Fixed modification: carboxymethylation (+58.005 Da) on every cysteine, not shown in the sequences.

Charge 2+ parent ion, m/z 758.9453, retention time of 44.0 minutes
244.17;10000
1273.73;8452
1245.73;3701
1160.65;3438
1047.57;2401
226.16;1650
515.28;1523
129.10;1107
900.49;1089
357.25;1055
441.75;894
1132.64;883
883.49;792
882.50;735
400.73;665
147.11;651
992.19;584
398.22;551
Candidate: RVINTATGSFLLPK, 0.90
PTMs: none
Formula: C69H117N19O19
Theoretical neutral mass: 1515.8773 Da
Mass error: -0.8 ppm
Matched intensity: 91%
Backbone bonds with an ion: 5 of 13
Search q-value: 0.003
Measured neutral mass: 1515.876 Da
Assigned peaks: 244.17 [y2], 1273.73 [b12], 1245.73 [a12], 1160.65 [b11], 1047.57 [b10], 226.16 [y2-H2O], 515.28 [b10-H2O++], 129.10 [y1-H2O], 900.49 [b9], 357.25 [y3], 441.75 [b9-H2O++], 147.11 [y1], 398.22 [b8-H2O++]

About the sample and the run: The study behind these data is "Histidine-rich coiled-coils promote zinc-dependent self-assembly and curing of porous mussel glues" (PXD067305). The sample was obtained from Mytilus edulis. The study examines a histidine-rich mussel foot protein (mefp-12) and its role in zinc-dependent assembly and curing of mussel adhesive plaques. Gel bands of mussel glue proteins were analysed by proteomics to identify proteins. For digestion, trypsin was used. Run on Orbitrap Fusion.